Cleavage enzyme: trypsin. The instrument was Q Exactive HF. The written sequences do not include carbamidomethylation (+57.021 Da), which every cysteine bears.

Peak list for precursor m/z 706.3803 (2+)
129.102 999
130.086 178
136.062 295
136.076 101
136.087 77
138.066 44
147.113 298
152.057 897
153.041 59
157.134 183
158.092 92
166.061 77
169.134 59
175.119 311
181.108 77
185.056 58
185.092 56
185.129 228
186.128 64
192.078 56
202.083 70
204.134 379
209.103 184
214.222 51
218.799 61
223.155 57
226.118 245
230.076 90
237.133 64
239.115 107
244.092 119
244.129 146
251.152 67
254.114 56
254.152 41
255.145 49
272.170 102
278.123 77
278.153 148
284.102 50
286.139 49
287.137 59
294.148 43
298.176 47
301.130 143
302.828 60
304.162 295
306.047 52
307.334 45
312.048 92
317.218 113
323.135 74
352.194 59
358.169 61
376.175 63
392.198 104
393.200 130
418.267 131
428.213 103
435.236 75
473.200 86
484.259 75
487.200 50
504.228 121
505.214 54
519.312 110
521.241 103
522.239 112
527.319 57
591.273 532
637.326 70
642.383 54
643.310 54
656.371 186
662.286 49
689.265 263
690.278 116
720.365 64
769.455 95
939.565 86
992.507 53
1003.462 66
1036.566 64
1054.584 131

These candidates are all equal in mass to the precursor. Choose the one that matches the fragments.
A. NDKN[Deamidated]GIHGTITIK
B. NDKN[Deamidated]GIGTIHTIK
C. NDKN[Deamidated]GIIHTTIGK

C, that is, NDKN[Deamidated]GIIHTTIGK. Matching the b and y ions to the spectrum gives 8 for A, 8 for B and 13 for C.

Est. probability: 0.99
Annotation: {"y1-H2O": 129.10, "y1-NH3": 130.09, "y1": 147.11, "a2": 202.08, "y2": 204.13, "b2": 230.08, "y3": 317.22, "b3": 358.17, "y4": 418.27, "b4": 473.20, "y5": 519.31, "b6": 643.31, "y6": 656.37, "y7": 769.46, "y9": 939.57, "y10-H2O": 1036.57, "y10": 1054.58}